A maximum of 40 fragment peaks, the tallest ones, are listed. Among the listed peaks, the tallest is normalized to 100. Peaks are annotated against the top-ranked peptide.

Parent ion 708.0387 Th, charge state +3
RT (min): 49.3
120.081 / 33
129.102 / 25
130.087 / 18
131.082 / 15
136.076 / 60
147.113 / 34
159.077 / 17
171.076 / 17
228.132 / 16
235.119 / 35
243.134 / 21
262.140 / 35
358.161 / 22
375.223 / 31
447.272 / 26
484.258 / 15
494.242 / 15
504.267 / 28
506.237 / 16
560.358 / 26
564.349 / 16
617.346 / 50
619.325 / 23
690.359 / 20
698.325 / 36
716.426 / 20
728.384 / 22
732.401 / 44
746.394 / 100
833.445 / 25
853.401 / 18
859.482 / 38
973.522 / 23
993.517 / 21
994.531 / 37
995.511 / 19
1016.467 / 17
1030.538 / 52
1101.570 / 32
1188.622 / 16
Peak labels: y1 +K at 147.113; y2 +D at 262.140; y3 +L at 375.223; y4 +E at 504.267; y5 +L at 617.346; y6 +E at 746.394; y7 +I at 859.482; y8 +N at 973.522; y9 +G at 1030.538; y10 +A at 1101.570; y11 +S at 1188.622; b5 at 506.237; b6 +L at 619.325; b7 +L at 732.401; b8 +T at 833.445; y1-H2O at 129.102; y1-NH3 at 130.087; y6-H2O at 728.384; int SA-CO at 131.082; int SA at 159.077; int PH at 235.119; int IE at 243.134; int ELD at 358.161; int PHVL at 447.272; int PHVLL at 560.358
Possible peptides:
1. GDPHVLLTTSAGNIELELDK (prob. 99%)
Elemental formula: C92H152N24O33; Calculated monoisotopic mass: 2121.0954 Da; Precursor error: -0.5 ppm; From protein: Peptidyl-prolyl cis-trans isomerase A (ppiA, P0AFL5); Protein positions: 27-46; Protein's organism: Escherichia coli

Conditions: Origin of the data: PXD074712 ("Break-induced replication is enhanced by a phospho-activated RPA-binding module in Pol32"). Species listed for the study: Escherichia coli and Saccharomyces cerevisiae. Sample details: material: recombinant Trx-Pol32 RBM (aa 248-264) fusion protein expressed in E. coli; treatment: in vitro kinase reaction with TAP-tagged Cdc5. Enzyme: trypsin. Fragmentation by HCD; spectra measured on Orbitrap Exploris 480.